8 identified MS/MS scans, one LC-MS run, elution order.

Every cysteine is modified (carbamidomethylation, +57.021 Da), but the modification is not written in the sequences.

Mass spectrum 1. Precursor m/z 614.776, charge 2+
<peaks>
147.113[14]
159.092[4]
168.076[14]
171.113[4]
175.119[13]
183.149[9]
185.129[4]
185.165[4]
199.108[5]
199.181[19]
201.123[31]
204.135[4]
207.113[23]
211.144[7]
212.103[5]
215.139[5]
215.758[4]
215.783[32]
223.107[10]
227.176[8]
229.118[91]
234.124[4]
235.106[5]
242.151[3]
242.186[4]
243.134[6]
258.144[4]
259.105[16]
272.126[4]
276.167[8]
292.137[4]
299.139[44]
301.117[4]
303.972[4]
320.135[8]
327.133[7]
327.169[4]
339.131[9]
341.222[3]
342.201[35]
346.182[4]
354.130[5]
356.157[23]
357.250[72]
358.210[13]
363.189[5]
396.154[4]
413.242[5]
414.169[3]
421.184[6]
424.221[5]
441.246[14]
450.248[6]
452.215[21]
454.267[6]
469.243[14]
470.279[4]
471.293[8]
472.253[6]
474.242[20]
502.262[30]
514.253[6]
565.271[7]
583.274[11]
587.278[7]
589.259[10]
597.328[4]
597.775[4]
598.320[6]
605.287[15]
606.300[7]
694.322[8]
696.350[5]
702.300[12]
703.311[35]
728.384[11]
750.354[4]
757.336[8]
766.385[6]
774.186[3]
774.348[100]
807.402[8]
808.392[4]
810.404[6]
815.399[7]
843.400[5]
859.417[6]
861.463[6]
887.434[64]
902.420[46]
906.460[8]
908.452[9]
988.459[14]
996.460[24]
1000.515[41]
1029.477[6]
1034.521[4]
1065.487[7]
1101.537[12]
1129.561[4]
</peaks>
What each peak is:
y1+	147.11
y3+	358.21
y4+	472.25
y5+	587.28
y6+	702.30
y7+	815.40
y8+	902.42
y9+	1065.49
b2+	327.13
b3+	414.17
b3-H2O+	396.15
a2+	299.14
Top candidate: YYSIDDNPNK
Match probability: 0.90
Other contenders: n/a
Looks chimeric with: VEIIANDQGNR, charge 2, m/z 614.82; its peaks: y1+ 175.12, b2+ 229.12, b3+ 342.20, y3+ 346.18, y4+ 474.24, y6+ 703.31, y7+ 774.35, y8+ 887.43, y9+ 1000.52, y10+ 1129.56

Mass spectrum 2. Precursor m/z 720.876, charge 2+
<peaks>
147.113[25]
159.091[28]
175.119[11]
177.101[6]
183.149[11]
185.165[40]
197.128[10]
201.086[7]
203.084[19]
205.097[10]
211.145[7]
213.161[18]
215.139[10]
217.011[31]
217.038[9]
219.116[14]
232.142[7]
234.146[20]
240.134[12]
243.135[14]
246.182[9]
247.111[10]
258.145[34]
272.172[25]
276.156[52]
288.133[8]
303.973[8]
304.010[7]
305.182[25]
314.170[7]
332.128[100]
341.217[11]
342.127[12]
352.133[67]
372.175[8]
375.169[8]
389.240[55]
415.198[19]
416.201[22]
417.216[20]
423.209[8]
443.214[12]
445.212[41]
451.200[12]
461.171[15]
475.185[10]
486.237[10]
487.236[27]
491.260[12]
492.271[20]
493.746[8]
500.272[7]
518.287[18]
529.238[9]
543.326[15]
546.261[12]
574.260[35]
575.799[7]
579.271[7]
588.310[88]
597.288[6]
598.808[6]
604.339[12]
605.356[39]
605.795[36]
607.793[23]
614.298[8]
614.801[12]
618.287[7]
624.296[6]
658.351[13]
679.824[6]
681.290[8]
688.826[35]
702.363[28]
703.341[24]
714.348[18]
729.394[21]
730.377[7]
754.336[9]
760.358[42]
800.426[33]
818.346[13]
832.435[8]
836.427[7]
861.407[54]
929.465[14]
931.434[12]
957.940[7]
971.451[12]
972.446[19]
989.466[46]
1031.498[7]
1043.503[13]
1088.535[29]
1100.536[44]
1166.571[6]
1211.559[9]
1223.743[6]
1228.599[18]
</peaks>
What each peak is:
y1+	175.12
y2+	272.17
y5+	543.33
y6+	658.35
y7+	729.39
y8+	800.43
y9+	929.47
y10+	1043.50
y11+	1100.54
y12+	1228.60
y12++	614.80
b2+	213.16
b3+	341.22
y12-NH3+	1211.56
y12-H2O++	605.80
b6-NH3+	624.30
a2+	185.17
Top candidate: VIQGNEAADTGLPR
Match probability: 0.99
Other contenders: n/a

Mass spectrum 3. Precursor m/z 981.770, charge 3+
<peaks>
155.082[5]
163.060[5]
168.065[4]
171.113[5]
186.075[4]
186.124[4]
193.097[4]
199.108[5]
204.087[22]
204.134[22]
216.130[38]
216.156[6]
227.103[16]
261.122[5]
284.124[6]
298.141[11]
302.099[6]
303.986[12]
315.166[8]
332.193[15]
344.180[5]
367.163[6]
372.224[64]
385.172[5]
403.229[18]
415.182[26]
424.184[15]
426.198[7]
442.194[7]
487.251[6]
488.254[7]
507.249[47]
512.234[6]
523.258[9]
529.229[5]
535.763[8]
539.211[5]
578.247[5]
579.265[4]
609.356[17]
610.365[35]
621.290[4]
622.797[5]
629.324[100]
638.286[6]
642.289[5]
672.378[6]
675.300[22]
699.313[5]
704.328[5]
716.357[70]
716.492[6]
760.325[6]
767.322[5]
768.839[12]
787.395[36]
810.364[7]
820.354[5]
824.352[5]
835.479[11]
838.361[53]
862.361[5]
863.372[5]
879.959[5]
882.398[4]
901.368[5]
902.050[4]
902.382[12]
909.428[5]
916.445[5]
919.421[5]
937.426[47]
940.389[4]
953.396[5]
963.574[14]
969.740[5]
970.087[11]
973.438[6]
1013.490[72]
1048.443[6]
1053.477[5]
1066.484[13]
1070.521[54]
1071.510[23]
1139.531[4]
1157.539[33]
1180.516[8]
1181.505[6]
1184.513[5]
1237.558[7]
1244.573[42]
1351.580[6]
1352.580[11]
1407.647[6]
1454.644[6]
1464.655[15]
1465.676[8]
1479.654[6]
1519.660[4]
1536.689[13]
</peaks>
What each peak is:
y2+	204.13
y3+	332.19
y4+	403.23
y6+	629.32
y6++	315.17
y7+	716.36
y8+	787.40
y9+	916.45
y10+	1013.49
y10++	507.25
y11+	1070.52
y11++	535.76
y12+	1157.54
y13+	1244.57
y13++	622.80
y14+	1407.65
y14++	704.33
y15+	1464.66
y19++	882.40
y22++	1053.48
b2+	171.11
b4+	415.18
b5+	512.23
b6+	675.30
b7+	838.36
b8+	937.43
b9+	1066.48
b10+	1180.52
b13+	1351.58
b14+	1479.65
y2-H2O+	186.12
y12-H2O+	1139.53
b7-H2O+	820.35
b8-H2O+	919.42
a7+	810.36
internal GP	155.08
internal PE-CO	199.11
internal PE	227.10
internal PY	261.12
internal GPE	284.12
internal PEA	298.14
internal GED	302.10
internal PEAS	385.17
internal PYY	424.18
internal PEAQ	426.20
internal PYYV	523.26
internal DPYY	539.21
Top candidate: LGEDPYYVENGGGQGYSSGPEASPEAQGK
Match probability: 0.99
Other contenders: n/a

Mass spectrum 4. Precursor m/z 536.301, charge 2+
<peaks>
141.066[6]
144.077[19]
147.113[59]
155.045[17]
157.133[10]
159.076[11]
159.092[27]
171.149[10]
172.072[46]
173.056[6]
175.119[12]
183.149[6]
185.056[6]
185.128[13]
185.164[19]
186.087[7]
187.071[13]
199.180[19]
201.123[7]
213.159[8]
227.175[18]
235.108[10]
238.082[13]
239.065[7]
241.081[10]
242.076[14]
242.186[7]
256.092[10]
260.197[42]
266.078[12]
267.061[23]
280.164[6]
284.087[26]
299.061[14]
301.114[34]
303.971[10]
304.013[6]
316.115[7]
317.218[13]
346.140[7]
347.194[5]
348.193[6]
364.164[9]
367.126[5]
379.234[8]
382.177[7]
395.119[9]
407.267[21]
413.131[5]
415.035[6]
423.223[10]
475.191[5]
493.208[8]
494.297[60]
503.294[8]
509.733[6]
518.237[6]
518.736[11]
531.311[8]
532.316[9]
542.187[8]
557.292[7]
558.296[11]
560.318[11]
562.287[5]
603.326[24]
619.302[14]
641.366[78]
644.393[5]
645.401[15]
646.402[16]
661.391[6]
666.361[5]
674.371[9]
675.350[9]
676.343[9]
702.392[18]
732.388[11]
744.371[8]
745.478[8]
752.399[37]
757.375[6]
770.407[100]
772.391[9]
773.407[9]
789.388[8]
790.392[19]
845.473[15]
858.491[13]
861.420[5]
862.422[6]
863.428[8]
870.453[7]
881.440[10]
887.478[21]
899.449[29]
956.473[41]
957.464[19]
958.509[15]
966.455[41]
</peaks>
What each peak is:
y1+	175.12
y4+	603.33
y5+	702.39
y7+	887.48
y8+	958.51
b2+	185.13
y7-NH3+	870.45
a2+	157.13
W immonium	159.09
Top candidate: LANAVELWR
Match probability: 0.90
Other contenders: n/a
Looks chimeric with: NGEEFSFLK, charge 2, m/z 535.76; its peaks: y1+ 147.11, b2+ 172.07, y2+ 260.20, b3+ 301.11, y3+ 407.27, y4+ 494.30, y5+ 641.37, y6+ 770.41, y7+ 899.45, y8+ 956.47

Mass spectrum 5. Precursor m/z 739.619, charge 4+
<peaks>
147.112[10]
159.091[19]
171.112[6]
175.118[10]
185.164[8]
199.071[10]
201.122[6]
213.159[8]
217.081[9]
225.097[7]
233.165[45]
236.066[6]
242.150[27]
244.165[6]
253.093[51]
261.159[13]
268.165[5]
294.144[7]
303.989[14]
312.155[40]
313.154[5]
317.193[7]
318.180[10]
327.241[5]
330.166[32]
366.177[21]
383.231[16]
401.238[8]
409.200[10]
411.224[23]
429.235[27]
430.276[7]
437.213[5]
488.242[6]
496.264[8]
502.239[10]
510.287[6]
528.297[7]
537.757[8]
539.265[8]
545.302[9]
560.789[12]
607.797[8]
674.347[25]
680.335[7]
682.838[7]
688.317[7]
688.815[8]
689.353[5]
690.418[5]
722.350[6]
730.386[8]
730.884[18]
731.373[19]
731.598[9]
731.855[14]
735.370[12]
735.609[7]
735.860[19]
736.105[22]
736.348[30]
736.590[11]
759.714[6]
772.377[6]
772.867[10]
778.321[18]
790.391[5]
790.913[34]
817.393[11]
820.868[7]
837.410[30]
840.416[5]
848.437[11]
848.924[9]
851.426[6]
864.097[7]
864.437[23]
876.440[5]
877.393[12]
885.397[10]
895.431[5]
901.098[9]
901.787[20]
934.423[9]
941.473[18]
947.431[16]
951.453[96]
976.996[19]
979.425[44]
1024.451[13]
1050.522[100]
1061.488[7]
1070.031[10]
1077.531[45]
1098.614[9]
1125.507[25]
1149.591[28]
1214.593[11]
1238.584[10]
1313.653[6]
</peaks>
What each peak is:
y1+	175.12
y8+	851.43
y10+	1077.53
y10++	539.27
y11+	1214.59
y11++	607.80
y12+	1313.65
y15++	790.91
y18++	941.47
y19++	977.00
y20++	1070.03
y24+++	840.42
y25+++	864.10
y26+++	901.79
b2+	253.09
b3+	366.18
b4+	437.21
b7+	680.34
b8+	817.39
b8++	409.20
b9++	502.24
b10++	537.76
b13++	688.32
a2+	225.10
internal PAV	268.17
internal VDP	312.16
W immonium	159.09
b13++ isotope	688.82
Top candidate: DHLAAATHWASVDPAVVHPELNGAAYSR
Match probability: 0.99
Other contenders: n/a

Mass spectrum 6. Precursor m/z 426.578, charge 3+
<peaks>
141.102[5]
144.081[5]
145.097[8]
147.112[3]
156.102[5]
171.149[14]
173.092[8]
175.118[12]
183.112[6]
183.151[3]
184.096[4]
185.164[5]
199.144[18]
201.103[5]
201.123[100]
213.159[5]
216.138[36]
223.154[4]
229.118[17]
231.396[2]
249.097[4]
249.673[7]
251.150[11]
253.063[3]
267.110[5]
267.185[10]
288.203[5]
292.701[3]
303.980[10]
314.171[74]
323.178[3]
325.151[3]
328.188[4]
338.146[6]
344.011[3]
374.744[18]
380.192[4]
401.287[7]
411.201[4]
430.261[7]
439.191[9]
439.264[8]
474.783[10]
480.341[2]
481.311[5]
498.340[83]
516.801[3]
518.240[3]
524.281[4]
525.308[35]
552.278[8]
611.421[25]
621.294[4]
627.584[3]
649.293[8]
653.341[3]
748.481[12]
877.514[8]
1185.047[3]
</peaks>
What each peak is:
y1+	175.12
y2+	288.20
y3+	401.29
y4+	498.34
y4++	249.67
y5+	611.42
y6+	748.48
y6++	374.74
y7+	877.51
y7++	439.26
y8++	474.78
y9++	525.31
b2+	229.12
y4-NH3+	481.31
y7-H2O++	430.26
y9-NH3++	516.80
b6-H2O+	649.29
b6-H2O++	325.15
a2+	201.12
internal TA-CO	145.10
internal TA	173.09
internal HL-CO	223.15
internal EH-H2O	249.10
internal HL	251.15
internal EH	267.11
internal AEH	338.15
internal EHL	380.19
internal TAEH	439.19
Top candidate: DLTAEHLPLLR
Match probability: 0.99
Other contenders: n/a

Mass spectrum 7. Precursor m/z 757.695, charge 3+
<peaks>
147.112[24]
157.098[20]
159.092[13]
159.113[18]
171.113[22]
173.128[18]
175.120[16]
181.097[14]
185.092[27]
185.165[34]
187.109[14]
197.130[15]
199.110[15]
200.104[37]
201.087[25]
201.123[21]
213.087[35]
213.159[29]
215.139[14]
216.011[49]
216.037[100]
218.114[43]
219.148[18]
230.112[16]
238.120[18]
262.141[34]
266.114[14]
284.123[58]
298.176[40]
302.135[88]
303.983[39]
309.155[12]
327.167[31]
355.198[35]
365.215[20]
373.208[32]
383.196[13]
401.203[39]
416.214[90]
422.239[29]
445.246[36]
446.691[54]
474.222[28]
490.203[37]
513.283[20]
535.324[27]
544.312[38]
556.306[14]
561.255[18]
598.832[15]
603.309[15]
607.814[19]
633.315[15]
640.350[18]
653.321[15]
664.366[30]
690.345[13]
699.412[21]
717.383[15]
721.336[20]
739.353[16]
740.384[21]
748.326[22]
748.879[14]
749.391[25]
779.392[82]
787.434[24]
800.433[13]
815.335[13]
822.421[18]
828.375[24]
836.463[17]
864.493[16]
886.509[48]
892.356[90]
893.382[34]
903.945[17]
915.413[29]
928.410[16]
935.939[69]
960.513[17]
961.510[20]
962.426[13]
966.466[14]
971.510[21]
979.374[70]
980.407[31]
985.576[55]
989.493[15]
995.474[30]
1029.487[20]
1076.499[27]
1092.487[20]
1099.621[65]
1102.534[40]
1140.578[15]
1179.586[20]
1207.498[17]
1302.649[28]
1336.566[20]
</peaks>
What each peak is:
y1+	147.11
y2+	262.14
y4+	474.22
y5+	561.26
y8+	892.36
y8++	446.69
y9++	490.20
y10+	1092.49
y11+	1207.50
y12+	1336.57
y18++	935.94
b3+	302.14
b4+	401.20
b9+	822.42
b12+	1179.59
y8-CH4SO+	828.38
y18-CH4SO++	903.95
b2-H2O+	213.09
b3-H2O+	284.12
b4-H2O+	383.20
a4+	373.21
internal ISP	298.18
internal PGPL	365.22
internal PGPLG	422.24
internal PGPLGI	535.32
Top candidate: ETAVPGPLGIEDISPSM[Oxidation]SPDDK
Match probability: 0.99
Other contenders: n/a

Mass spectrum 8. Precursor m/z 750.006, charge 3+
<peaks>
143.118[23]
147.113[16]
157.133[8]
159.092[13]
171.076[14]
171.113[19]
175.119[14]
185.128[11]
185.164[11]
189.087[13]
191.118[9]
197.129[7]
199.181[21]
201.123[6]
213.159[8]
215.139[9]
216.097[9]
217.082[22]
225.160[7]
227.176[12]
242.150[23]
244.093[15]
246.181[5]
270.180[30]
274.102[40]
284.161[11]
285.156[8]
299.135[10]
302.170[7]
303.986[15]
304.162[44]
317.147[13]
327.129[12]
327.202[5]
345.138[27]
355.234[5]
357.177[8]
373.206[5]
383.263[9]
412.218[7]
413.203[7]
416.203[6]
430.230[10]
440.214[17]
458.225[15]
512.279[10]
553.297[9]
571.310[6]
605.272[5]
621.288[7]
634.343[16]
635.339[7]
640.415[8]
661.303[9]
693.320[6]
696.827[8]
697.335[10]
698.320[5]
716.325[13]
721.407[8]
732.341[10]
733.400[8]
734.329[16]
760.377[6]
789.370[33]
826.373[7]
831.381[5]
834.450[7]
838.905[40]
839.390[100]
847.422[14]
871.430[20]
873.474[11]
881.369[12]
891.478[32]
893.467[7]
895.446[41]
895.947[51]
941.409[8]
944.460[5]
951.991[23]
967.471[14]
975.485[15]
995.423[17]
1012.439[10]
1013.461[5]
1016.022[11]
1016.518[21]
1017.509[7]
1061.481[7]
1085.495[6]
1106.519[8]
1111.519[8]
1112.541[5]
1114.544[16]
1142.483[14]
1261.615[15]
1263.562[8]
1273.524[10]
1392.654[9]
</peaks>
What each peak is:
y1+	147.11
y5+	621.29
y7+	881.37
y8+	995.42
y9+	1142.48
y10+	1273.52
b5++	317.15
b6+	734.33
b7+	847.42
b8+	975.49
b9+	1106.52
b6-H2O+	716.33
Top candidate: KM[Oxidation]EDLTLQMFNMEDDMLK
Match probability: 0.90
Other contenders: n/a
Looks chimeric with: TDGALLVNAMFFKPHWDER, charge 3, m/z 749.71; its peaks: y1+ 175.12, b2+ 217.08, b3+ 274.10, y2+ 304.16, b4+ 345.14, b5+ 458.23, b6+ 571.31, y7+ 967.47, y8+ 1114.54, y9+ 1261.62, y10+ 1392.65

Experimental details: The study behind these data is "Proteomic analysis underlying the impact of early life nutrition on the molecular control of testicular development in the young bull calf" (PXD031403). The sample analysed here came from Bos taurus. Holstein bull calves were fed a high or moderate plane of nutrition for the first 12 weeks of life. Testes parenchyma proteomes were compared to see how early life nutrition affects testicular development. The sample: material: testes parenchyma. Enzymatic digestion was performed using trypsin. The spectra come from Q Exactive, and fragmentation was by HCD.